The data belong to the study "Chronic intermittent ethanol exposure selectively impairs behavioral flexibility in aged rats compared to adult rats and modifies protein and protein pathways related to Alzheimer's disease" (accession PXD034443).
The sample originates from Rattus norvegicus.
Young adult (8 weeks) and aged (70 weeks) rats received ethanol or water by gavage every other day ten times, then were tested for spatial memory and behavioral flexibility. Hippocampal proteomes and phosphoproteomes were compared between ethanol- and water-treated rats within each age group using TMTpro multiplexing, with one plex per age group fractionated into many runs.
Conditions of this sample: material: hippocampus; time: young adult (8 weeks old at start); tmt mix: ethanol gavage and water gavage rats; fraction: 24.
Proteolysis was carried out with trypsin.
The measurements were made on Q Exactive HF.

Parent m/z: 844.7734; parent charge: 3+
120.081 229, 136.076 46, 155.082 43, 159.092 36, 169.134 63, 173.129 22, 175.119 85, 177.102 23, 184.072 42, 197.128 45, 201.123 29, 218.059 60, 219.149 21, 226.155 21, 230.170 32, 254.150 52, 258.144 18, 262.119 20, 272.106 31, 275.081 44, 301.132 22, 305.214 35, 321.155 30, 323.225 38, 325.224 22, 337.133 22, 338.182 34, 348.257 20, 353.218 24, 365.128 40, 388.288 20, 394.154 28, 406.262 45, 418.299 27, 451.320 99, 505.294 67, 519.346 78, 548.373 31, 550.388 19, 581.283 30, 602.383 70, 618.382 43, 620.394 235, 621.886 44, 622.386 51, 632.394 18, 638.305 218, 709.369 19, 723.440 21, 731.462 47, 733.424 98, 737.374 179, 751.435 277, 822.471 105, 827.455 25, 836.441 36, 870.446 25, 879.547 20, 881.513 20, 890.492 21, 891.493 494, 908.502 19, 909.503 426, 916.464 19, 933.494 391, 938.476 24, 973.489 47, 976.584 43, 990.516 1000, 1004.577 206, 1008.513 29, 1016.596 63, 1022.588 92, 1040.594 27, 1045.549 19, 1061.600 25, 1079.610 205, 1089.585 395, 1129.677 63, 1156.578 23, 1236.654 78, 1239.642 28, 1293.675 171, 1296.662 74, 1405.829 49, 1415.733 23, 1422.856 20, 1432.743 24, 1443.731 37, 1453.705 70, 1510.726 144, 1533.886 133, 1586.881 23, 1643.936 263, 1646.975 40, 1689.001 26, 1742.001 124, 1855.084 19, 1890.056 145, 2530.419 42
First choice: [+304.2071]-TLTMASLGC[+57.0215]GFVGPVVGGWYR
Probability: 99%
Other contenders: none close
Mods: a TMTpro tag on the N-terminus and carbamidomethylation on C9; Formula: C109[13C]7H179N27[15N]2O30S2; Monoisotopic mass: 2531.2990 Da; Error: -0.2 ppm; Bonds covered: 19 of 20; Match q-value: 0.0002; Source protein: Mitochondrial inner membrane protein Mpv17 (Mpv17, Q5BK62); Order taken from the database: G18-W19
Explained peaks:
m/z 990.516: y9
m/z 891.493: b6-H2O
m/z 909.503: b6
m/z 1089.585: y10
m/z 933.494: y8
m/z 751.435: b4
m/z 620.394: b3
m/z 120.081: immonium F
m/z 638.305: y5
m/z 1004.577: b7-H2O
m/z 1079.610: b8
m/z 737.374: y6
m/z 1293.675: y12
m/z 1510.726: y14
m/z 822.471: b5
m/z 733.424: b4-H2O
m/z 1022.588: b7
m/z 175.119: y1
m/z 1236.654: y11
m/z 519.346: b2
m/z 1296.662: b10
m/z 602.383: b3-H2O
m/z 1453.705: y13
m/z 169.134: int. PV-CO
m/z 218.059: int. GC[+57.0215]
m/z 254.150: int. VGP
m/z 973.489: y9-NH3
m/z 136.076: immonium Y
m/z 406.262: b1
m/z 197.128: int. PV
m/z 275.081: int. GC[+57.0215]G
m/z 155.082: int. GP
m/z 365.128: int. C[+57.0215]GF
m/z 1443.731: b11
m/z 836.441: y7
m/z 159.092: immonium W
m/z 305.214: cleaved tag
m/z 338.182: y2
m/z 321.155: y2-NH3
m/z 581.283: y4
m/z 201.123: int. SL
m/z 1239.642: b9
m/z 1061.600: b8-H2O
m/z 353.218: int. VGPV
m/z 1415.733: a11
m/z 173.129: int. SL-CO
m/z 301.132: int. GGW
m/z 723.440: a4
m/z 881.513: a6
m/z 916.464: y8-NH3
m/z 258.144: int. SLG